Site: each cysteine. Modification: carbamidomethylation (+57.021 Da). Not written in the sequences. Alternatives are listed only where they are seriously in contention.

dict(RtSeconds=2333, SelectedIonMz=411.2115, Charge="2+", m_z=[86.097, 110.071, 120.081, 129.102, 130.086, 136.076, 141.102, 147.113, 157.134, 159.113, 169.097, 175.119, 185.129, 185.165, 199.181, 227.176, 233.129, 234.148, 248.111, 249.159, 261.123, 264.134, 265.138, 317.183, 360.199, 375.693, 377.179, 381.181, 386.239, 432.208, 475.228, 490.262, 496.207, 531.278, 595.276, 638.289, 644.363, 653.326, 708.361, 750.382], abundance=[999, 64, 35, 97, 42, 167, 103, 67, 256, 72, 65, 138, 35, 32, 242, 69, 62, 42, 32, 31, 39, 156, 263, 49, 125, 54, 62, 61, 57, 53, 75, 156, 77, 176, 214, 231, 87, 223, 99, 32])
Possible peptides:
1. APYLSDR (confident)
Molecular formula: C36H56N10O12
Calculated monoisotopic mass: 820.4079 Da
Precursor mass error: +0.6 ppm
Share of listed intensity explained: 43%
Bond coverage: 5 of 6
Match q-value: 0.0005
Source protein: Trifunctional purine biosynthetic protein adenosine-3 (A0A8R1WJ54)
Location: 787-793
Species: Bombyx mori
Precursor neutral mass: 820.408 Da
Order not shown by the fragments: S5-D6
Fragment annotation:
- 175.119: y1 +R
- 377.179: y3 +SD
- 490.262: y4 +L
- 653.326: y5 +Y
- 750.382: y6 +P
- 375.693: y6^2+
- 169.097: b2 +AP
- 141.102: a2
- 233.129: PY-CO internal
- 261.123: PY internal
- 86.097: imm. L/I
- 136.076: imm. Y
Likely co-fragmented peptide: ILVDM(ox)SK, 2+, precursor 411.23. Ions: y1 147.113, b2 227.176, y2 234.148, y3 381.181, y4 496.207, y5 595.276, y6 708.361

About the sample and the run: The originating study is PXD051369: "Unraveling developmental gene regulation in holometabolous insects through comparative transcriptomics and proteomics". Sample: Bombyx mori. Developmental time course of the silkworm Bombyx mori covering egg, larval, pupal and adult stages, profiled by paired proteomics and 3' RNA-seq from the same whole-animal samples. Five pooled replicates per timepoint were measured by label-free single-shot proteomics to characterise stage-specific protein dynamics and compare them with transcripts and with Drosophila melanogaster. The sample: material: whole animal; time: egg, freshly laid (white); stage: egg. Cleaved with trypsin. The instrument in this experiment was Orbitrap Exploris 480; ions were fragmented by HCD.